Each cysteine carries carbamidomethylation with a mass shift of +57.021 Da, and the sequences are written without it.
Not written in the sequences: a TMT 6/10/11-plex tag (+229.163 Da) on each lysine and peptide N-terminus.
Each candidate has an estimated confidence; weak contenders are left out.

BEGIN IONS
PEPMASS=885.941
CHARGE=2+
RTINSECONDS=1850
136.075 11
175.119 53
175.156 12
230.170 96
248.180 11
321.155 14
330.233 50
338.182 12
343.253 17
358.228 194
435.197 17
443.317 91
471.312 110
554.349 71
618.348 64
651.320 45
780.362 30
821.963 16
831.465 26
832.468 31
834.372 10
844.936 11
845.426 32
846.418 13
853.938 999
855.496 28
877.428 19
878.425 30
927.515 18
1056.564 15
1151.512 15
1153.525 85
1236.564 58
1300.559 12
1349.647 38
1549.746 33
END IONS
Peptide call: QIM[+15.9949]PFEEAQNYR
P(correct): 0.99
Modifications: oxidation on M3 | Chemical formula: C75[13C]4H120N19[15N]O24S | Calculated monoisotopic mass: 1769.8610 Da | Matched intensity: 87% | Neutral mass: 1769.867 Da | Residues whose order the peaks leave open: P4-E6, A8-N10
Fragment ions: [(136.075, "imm. Y"), (175.119, "y(1)"), (230.170, "intact tag"), (321.155, "y(2)-NH3"), (330.233, "a(1)"), (338.182, "y(2)"), (358.228, "b(1)"), (435.197, "y(3)-NH3"), (443.317, "a(2)"), (471.312, "b(2)"), (554.349, "b(3)-CH4SO"), (618.348, "b(3)"), (651.320, "y(5)"), (780.362, "y(6)"), (853.938, "prec-CH4SO^2"), (877.428, "prec-NH3^2"), (927.515, "b(6)-CH4SO"), (1153.525, "y(9)"), (1236.564, "y(10)-CH4SO"), (1300.559, "y(10)"), (1349.647, "y(11)-CH4SO")]

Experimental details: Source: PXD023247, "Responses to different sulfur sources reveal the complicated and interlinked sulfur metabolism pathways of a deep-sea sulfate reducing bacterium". Species of origin: Oceanidesulfovibrio marinus. The sample: run type: fraction series; strain: CS1; material: cells. Digestion enzyme: trypsin. Mass spectrometer Q Exactive Plus, fragmentation HCD.